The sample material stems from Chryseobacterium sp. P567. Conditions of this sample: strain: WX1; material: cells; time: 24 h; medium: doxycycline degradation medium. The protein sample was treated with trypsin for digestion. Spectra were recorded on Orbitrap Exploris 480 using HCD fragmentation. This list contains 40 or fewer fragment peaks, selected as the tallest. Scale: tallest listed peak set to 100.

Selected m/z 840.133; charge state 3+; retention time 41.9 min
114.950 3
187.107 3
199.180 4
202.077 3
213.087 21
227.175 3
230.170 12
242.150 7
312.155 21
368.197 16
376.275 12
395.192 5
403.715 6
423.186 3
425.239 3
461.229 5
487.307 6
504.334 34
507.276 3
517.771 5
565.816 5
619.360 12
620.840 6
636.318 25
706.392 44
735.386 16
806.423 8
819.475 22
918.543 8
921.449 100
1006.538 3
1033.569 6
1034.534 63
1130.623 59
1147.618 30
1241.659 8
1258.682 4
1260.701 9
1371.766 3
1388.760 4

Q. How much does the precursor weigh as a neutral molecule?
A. 2517.377 Da [(m/z − 1.00728) × 3].

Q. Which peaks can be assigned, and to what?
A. internal-LI-CO (199.180) | internal-PD (213.087) | internal-LI (227.175) | tag ion (230.170) | internal-IQ (242.150) | internal-PDV (312.155) | y1 (376.275) | internal-PDVI (425.239) | y2-NH3 (487.307) | y2 (504.334) | b2 (507.276) | y8^2 (565.816) | y3 (619.360) | y9-H2O^2 (620.840) | b3 (636.318) | y4 (706.392) | b4 (735.386) | b5 (806.423) | y5 (819.475) | y6 (918.543) | b6 (921.449) | a7 (1006.538) | y7 (1033.569) | b7 (1034.534) | y8 (1130.623) | b8 (1147.618) | y9-NH3 (1241.659) | y9 (1258.682) | b9 (1260.701) | y10 (1371.766) | b10 (1388.760)

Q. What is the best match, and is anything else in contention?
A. [TMT6plex]-YNEVADLIIQPDVISDQK[TMT6plex] (99%)

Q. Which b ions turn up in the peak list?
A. b2, b3, b4, b5, b6, b7, b8, b9 and b10.